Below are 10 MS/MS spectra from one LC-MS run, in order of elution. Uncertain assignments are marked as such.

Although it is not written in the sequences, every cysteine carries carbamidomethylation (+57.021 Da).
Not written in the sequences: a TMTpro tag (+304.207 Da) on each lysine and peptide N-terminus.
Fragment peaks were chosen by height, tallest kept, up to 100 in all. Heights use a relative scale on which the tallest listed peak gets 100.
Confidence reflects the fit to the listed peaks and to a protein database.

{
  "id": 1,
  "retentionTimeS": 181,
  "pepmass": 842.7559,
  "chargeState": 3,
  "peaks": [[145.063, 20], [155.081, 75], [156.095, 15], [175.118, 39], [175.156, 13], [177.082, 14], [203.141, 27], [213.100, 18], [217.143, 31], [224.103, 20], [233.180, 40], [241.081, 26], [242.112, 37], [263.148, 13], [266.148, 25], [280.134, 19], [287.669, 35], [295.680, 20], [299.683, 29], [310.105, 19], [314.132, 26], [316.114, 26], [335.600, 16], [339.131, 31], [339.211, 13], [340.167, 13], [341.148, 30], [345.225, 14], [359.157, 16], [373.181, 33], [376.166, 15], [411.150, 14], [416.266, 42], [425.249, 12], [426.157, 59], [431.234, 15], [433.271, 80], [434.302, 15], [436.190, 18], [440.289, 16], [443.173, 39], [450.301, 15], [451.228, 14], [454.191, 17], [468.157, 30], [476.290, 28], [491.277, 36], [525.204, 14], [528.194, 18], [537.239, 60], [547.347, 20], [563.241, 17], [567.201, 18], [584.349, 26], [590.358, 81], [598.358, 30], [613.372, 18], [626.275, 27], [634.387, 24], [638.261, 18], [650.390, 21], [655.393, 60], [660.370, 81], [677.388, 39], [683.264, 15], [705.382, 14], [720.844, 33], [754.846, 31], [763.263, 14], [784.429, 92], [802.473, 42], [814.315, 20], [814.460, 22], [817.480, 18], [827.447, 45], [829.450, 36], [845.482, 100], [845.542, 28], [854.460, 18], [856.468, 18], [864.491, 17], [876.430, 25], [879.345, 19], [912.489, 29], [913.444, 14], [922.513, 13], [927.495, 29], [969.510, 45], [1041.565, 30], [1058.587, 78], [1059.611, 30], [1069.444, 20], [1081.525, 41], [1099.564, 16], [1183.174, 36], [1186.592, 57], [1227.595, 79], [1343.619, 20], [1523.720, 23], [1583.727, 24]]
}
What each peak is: 175.118 is y1; 345.225 is y3; 416.266 is y4; 584.349 is y6; 655.393 is y7; 784.429 is y8; 912.489 is y10; 969.510 is y11; 1227.595 is y13; 1583.727 is y17; 590.358 is b2; 295.680 is b2++; 677.388 is b3; 845.482 is b5; 1081.525 is y12-NH3; 754.846 is y16-H2O++; 660.370 is b3-NH3; 491.277 is b7-H2O++; 817.480 is a5; 224.103 is int PGS-H2O; 242.112 is int PGS; 266.148 is int PAP; 316.114 is int EEG; 454.191 is int PGSPD; 528.194 is int PDEEG
Candidates, best first:
1. Q[Deamidated]RSPAPGSPDEEGGAEAPAAGIR at M+1 | 90%
Cleavages seen: 13 of 22 | Source protein: Synemin (SYNM, O15061) | Residues the ladder does not order: Q1-R2, P4-A5, G7-D10, G14-A15, P18-A19, G21-I22

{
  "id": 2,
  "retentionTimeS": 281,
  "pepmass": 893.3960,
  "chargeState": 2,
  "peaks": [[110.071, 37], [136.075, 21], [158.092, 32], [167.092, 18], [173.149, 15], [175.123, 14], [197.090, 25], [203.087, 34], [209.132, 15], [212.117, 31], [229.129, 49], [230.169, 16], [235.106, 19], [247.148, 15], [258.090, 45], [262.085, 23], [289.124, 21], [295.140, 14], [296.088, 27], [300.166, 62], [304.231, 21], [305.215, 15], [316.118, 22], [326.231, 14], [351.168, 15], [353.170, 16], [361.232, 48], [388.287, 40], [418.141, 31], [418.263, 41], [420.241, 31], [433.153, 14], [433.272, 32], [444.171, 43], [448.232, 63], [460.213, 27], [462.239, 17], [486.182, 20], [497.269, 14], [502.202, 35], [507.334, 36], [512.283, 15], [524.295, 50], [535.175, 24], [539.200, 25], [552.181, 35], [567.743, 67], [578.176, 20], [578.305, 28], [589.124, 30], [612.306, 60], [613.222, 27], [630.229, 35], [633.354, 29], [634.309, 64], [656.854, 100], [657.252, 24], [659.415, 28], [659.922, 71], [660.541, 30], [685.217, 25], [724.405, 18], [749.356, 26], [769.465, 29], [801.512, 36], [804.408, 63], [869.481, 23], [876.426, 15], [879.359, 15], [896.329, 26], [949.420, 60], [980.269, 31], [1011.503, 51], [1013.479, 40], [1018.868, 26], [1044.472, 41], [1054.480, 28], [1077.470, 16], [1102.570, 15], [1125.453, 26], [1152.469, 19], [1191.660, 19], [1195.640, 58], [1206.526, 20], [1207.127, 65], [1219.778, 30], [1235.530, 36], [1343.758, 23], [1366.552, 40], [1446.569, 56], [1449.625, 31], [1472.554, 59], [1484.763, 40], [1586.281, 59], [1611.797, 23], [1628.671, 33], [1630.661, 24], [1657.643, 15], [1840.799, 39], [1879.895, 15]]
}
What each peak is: 448.232 is y4; 634.309 is y5; 949.420 is y8; 1077.470 is y9; 1206.526 is y10; 1366.552 is y11; 420.241 is b1; 1152.469 is b7; 158.092 is y1-NH3; 229.129 is y2-NH3; 300.166 is y3-NH3; 305.215 is cleaved tag
Candidates, best first:
1. DCEQAEN[Deamidated]WMAAR | 70%
2. none of these | 30%

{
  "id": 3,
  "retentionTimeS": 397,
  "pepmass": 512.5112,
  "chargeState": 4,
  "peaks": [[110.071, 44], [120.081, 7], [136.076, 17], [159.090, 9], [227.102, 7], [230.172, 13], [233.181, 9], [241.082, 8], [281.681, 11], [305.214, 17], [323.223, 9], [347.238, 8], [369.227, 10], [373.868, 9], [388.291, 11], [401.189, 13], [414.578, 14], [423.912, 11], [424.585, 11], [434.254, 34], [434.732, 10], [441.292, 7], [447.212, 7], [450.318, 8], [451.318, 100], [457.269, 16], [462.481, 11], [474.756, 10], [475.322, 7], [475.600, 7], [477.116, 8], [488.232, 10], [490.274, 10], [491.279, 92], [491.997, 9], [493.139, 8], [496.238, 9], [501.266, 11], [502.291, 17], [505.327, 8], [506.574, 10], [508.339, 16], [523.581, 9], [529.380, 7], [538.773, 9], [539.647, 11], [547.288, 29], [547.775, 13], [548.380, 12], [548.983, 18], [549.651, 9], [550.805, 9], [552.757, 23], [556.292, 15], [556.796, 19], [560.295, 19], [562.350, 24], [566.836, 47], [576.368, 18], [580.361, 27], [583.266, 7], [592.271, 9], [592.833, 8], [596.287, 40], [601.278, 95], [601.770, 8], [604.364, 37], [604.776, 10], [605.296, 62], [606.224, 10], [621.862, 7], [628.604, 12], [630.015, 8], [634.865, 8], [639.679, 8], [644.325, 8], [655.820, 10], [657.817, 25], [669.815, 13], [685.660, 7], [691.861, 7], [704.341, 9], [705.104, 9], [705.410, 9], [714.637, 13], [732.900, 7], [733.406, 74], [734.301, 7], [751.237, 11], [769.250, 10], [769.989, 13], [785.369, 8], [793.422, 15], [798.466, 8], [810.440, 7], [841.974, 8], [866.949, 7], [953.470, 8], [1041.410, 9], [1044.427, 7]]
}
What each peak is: 451.318 is y1; 580.361 is y2; 488.232 is y5++; 552.757 is y6++; 601.278 is y7++; 657.817 is y8++; 434.254 is b1; 491.279 is b2; 604.364 is b3; 733.406 is b4; 562.350 is y2-H2O; 281.681 is y2-H2O++; 592.271 is y7-H2O++; 576.368 is a3; 705.410 is a4; 751.237 is int PED[Cation:Na]EEE; 305.214 is cleaved tag
Candidates, best first:
1. EGLELPEDEEEK with a sodium ion in place of a proton (+21.982 Da) (unlocalised) | 90%

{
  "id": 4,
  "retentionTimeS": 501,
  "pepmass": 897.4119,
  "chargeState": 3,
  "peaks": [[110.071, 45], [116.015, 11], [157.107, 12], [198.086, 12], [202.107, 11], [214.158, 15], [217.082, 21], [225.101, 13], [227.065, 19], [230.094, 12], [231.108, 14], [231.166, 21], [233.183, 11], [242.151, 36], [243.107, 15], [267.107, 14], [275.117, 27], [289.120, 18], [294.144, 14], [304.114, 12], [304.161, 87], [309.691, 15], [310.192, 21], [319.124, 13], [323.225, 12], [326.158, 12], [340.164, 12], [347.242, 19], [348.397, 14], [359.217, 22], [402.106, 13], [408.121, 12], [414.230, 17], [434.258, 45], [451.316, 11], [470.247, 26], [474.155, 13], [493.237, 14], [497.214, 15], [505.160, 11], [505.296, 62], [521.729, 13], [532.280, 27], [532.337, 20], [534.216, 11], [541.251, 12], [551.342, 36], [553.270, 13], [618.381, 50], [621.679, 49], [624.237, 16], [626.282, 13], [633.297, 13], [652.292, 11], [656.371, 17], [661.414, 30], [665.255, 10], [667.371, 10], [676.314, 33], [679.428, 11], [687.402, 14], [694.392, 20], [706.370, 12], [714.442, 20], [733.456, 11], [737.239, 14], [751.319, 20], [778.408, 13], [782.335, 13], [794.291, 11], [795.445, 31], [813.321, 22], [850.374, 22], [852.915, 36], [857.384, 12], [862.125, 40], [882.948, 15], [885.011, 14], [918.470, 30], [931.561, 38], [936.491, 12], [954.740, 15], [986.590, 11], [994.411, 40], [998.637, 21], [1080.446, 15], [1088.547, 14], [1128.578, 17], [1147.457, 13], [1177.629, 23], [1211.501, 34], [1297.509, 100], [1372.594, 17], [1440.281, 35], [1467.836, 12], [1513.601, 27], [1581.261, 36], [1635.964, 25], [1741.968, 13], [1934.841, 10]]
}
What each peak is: 304.161 is y2; 534.216 is y4; 665.255 is y5; 794.291 is y6; 994.411 is y8; 1297.509 is y11; 1513.601 is y13; 434.258 is b1; 505.296 is b2; 618.381 is b3; 778.408 is b4; 532.280 is b6++; 157.107 is y1-H2O; 304.114 is int SES
Candidates, best first:
1. EALCRQ[Deamidated]LSESESSLEMDDER at M+1 | 90%
Cleavages seen: 12 of 19 | Source protein: Coiled-coil domain-containing protein 6 (CCDC6, Q16204) | Residues the ladder does not order: R5-Q6, S8-E9, S10-S12, S13-L14, E19-R20

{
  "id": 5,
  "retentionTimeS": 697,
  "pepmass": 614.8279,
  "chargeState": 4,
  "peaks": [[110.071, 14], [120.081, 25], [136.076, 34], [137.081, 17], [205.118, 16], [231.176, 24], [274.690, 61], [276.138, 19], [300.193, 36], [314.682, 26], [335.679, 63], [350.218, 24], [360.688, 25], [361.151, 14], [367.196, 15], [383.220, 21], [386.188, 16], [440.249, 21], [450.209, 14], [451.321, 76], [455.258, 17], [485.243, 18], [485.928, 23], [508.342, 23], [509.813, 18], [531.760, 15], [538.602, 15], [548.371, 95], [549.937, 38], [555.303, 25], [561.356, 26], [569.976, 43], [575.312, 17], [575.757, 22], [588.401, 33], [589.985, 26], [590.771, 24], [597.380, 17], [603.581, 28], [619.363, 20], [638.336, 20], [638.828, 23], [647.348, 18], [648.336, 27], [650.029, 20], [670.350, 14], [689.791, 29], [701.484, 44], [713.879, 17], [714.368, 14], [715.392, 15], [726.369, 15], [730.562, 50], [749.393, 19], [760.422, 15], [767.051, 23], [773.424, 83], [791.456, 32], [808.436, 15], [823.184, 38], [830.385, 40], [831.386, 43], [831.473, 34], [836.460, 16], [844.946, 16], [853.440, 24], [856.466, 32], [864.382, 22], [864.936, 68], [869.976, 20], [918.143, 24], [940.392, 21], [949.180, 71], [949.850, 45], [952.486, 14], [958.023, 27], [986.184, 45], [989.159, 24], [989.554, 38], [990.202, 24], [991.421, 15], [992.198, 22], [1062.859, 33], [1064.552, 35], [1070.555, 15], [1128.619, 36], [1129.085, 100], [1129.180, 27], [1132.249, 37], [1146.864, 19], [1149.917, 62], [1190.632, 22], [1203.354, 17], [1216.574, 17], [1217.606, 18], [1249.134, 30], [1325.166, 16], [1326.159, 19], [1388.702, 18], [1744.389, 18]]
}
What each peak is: nothing assigned
Candidates, best first: no confident match

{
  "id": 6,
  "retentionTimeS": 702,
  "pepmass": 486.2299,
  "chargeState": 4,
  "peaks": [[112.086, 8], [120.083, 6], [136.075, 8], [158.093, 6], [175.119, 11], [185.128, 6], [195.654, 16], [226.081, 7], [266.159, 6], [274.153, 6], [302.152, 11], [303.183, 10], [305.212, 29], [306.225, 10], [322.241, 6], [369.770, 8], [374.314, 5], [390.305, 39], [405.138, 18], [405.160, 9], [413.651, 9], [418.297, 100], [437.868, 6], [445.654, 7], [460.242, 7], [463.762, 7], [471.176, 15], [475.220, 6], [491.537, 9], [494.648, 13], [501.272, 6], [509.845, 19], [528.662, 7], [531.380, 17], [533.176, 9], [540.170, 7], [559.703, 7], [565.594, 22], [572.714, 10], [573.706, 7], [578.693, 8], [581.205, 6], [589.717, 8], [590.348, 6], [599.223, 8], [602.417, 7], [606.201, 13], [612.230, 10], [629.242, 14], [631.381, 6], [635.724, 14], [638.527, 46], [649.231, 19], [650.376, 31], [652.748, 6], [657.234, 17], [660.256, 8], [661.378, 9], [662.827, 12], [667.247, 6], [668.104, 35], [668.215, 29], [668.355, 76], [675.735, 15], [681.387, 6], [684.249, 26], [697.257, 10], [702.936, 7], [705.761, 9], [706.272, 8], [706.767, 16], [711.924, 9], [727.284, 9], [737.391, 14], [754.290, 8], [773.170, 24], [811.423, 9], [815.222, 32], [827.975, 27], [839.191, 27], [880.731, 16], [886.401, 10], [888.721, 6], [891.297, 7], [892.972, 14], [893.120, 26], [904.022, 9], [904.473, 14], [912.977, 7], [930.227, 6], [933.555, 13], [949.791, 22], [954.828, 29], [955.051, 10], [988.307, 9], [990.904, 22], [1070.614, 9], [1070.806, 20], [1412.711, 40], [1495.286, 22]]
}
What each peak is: 175.119 is y1; 405.160 is y6++; 572.714 is y9++; 705.761 is y11++; 418.297 is b1; 531.380 is b2; 158.093 is y1-NH3; 697.257 is y11-NH3++; 390.305 is a1; 112.086 is Imm-R-NH3; 136.075 is Imm-Y; 305.212 is cleaved tag
Candidates, best first:
1. IIHEDGYSEEECR at M+1 | 30%
2. none of these | 70%

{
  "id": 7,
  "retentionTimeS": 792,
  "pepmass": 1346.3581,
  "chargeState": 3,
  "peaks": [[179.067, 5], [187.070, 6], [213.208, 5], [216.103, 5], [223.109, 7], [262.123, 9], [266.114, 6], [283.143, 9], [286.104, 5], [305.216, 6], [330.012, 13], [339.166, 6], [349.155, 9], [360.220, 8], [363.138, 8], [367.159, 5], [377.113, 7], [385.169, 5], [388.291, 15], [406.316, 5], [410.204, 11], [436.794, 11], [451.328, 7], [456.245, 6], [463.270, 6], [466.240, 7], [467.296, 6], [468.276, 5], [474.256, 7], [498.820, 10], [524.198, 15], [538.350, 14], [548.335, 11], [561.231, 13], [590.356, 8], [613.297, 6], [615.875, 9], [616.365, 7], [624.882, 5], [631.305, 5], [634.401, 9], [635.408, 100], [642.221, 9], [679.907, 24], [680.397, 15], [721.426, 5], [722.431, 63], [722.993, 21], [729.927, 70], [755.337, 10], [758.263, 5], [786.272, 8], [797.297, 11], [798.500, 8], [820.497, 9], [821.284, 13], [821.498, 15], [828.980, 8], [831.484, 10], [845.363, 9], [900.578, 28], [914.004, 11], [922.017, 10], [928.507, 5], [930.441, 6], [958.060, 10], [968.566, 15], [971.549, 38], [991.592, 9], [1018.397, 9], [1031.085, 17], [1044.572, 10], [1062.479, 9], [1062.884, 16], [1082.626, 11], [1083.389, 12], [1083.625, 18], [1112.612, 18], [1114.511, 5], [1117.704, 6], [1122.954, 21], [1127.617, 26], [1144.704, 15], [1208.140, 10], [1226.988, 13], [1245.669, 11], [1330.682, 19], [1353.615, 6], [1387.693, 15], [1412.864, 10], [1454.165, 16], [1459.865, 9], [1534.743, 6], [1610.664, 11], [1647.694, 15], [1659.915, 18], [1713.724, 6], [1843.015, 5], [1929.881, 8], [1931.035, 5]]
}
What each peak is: 451.328 is y1; 538.350 is y2; 635.408 is y3; 722.431 is y4; 821.498 is y5; 968.566 is y6; 1082.626 is y7; 1245.669 is y8; 1534.743 is y10; 468.276 is b1; 900.578 is b2; 1144.704 is b4; 616.365 is b5++; 680.397 is b6++; 729.927 is b7++; 828.980 is b9++; 1843.015 is b11; 922.017 is b11++; 971.549 is b12++; 1208.140 is b15++; 1929.881 is y13-H2O; 721.426 is b7-NH3++; 1387.693 is b18-NH3++; 377.113 is int SCE; 385.169 is int PTGE; 410.204 is int VFY; 561.231 is int FYYS; 631.305 is int PTGEVF; 305.216 is cleaved tag; 1083.625 is y7 M+1
Candidates, best first:
1. YKPFSQVPTGEVFYYSCEYNFVSPSK at M+1 | 99%
Cleavages seen: 19 of 25 | Residues the ladder does not order: P3-F4, P8-T9, G10-E11, F13-Y15, C17-E18

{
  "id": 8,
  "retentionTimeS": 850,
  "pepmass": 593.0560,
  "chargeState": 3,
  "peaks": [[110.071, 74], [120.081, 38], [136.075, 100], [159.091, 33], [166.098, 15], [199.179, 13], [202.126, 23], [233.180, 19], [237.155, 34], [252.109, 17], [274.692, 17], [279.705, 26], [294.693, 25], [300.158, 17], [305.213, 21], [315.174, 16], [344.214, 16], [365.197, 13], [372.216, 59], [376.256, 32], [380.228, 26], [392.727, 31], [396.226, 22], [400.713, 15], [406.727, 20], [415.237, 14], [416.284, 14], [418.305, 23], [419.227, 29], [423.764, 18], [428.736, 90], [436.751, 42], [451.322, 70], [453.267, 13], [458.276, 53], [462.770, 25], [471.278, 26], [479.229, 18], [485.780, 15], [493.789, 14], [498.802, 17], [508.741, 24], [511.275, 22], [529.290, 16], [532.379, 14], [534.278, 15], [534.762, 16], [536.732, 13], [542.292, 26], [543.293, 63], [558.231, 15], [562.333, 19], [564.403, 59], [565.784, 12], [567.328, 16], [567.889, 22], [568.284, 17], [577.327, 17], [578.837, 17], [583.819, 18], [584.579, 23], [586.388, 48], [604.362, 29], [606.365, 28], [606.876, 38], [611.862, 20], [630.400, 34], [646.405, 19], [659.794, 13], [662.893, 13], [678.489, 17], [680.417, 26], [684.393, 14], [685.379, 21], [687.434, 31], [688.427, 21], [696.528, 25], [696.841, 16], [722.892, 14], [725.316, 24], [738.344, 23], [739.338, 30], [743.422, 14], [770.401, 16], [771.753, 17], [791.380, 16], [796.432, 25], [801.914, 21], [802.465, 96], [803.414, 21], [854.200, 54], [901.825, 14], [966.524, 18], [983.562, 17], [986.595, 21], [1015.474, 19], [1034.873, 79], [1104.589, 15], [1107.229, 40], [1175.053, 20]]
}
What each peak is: 451.322 is y1; 564.403 is y2; 376.256 is b1; 586.388 is b3; 687.434 is b4; 802.465 is b5; 986.595 is b7; 305.213 is cleaved tag
Candidates, best first:
1. APITDIAIIIK at M+1 | 75%
2. none of these | 25%

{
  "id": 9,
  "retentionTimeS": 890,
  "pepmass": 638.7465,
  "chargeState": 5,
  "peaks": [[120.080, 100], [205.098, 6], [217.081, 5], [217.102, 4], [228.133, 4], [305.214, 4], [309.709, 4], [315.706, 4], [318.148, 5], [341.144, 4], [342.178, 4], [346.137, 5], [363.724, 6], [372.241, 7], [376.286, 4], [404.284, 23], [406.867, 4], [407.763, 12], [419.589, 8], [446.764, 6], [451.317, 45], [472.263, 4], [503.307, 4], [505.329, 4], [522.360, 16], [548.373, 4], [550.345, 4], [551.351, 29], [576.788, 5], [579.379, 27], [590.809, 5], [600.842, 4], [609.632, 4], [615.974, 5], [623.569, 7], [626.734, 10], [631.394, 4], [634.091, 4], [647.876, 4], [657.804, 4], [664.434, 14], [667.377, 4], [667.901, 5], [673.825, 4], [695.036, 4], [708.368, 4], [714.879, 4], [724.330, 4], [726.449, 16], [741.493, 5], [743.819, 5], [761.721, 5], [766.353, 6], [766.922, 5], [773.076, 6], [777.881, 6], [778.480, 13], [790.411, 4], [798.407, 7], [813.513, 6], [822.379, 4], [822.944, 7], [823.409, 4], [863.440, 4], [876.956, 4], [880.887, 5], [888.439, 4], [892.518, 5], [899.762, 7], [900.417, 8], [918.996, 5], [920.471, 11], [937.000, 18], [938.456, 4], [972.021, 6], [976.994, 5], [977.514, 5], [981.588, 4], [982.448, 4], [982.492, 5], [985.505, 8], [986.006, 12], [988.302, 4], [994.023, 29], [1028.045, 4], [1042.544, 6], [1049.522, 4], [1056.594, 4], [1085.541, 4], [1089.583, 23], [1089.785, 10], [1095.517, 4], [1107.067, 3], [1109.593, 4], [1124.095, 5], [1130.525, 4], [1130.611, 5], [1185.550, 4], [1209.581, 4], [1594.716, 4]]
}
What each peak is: 451.317 is y1; 522.360 is y2; 579.379 is y3; 726.449 is y4; 363.724 is y4++; 1089.583 is y7; 404.284 is b1; 551.351 is b2; 664.434 is b3; 778.480 is b4; 892.518 is b5; 822.944 is b11++; 937.000 is b13++; 994.023 is b14++; 1124.095 is b16++; 505.329 is y2-NH3; 876.956 is y13-H2O++; 985.505 is b14-NH3++; 376.286 is a1; 205.098 is int FG; 217.081 is int SE; 228.133 is int LN; 342.178 is int LNN; 708.368 is int PRPEID; 120.080 is Imm-F; 305.214 is cleaved tag; 986.006 is b14-NH3++ M+1
Candidates, best first:
1. VFLNNLCPRPEIDNIFSEFGAK at M+1 | 99%
Cleavages seen: 14 of 21 | Source protein: 1-phosphatidylinositol 4,5-bisphosphate phosphodiesterase beta-1 (PLCB1, Q9NQ66) | Residues the ladder does not order: L6-E11, I12-D13, S17-E18

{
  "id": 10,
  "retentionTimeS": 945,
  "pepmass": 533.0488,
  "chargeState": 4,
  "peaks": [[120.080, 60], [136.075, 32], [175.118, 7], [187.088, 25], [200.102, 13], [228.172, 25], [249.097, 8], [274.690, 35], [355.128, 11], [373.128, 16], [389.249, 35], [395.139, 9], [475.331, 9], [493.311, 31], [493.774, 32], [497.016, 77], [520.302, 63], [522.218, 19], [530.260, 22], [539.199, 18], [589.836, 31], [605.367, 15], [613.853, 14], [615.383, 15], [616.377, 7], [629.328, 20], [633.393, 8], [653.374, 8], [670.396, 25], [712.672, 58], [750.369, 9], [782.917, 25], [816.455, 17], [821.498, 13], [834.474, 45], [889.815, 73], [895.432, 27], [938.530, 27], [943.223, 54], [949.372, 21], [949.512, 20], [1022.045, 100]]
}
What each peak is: 175.118 is y1; 389.249 is y3; 616.377 is y5; 834.474 is y7; 949.512 is y8; 520.302 is b2; 633.393 is b3; 938.530 is b6; 670.396 is y6-NH3; 615.383 is b3-H2O; 120.080 is Imm-F; 136.075 is Imm-Y
Candidates, best first:
1. NTIYAALQDFAQVTLR at M+1 | 99%
Cleavages seen: 8 of 15 | Source protein: Cytoplasmic FMR1-interacting protein 2 (CYFIP2, Q96F07) | Residues the ladder does not order: N1-T2, Y4-A6, L7-Q8, F10-A11, Q12-V13, T14-L15

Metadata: The sample derives from Homo sapiens. Enzyme used for proteolysis: trypsin. For these measurements the instrument was Orbitrap Astral and fragmentation was done by HCD.